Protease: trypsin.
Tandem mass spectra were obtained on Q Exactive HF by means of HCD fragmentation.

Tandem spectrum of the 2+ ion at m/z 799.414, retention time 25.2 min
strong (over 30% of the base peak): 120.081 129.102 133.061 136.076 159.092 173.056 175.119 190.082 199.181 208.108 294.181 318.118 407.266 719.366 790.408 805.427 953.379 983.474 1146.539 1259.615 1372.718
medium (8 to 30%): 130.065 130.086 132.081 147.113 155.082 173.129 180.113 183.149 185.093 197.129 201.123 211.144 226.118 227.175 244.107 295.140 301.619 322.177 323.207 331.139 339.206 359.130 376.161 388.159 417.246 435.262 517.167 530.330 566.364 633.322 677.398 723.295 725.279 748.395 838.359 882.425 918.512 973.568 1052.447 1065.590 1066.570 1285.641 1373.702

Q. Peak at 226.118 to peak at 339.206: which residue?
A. The residue matching the gap of 113.088 is leucine or isoleucine (L/I), residue mass 113.084.

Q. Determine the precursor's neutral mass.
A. 1596.813 Da, from (m/z − 1.00728) × 2.

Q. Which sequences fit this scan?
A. QPIIYTYPNFWR
Probability: 0.99

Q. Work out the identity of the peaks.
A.
- y1+, 175.119
- y5+, 719.366
- y6+, 882.425
- y7+, 983.474
- y8+, 1146.539
- y9+, 1259.615
- y10+, 1372.718
- b2+, 226.118
- b3+, 339.206
- b2-H2O+, 208.108
- b3-NH3+, 322.177
- b4-NH3+, 435.262
- parent-H2O++, 790.408
- internal PI-CO, 183.149
- internal II-CO, 199.181
- internal PI, 211.144
- internal II, 227.175
- F immonium, 120.081
- Y immonium, 136.076
- W immonium, 159.092

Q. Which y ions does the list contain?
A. y1, y5, y6, y7, y8, y9 and y10.

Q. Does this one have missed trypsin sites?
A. None.

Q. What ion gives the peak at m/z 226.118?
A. That peak, m/z 226.118, is b2+: the first 2 residues (QP), charge 1+.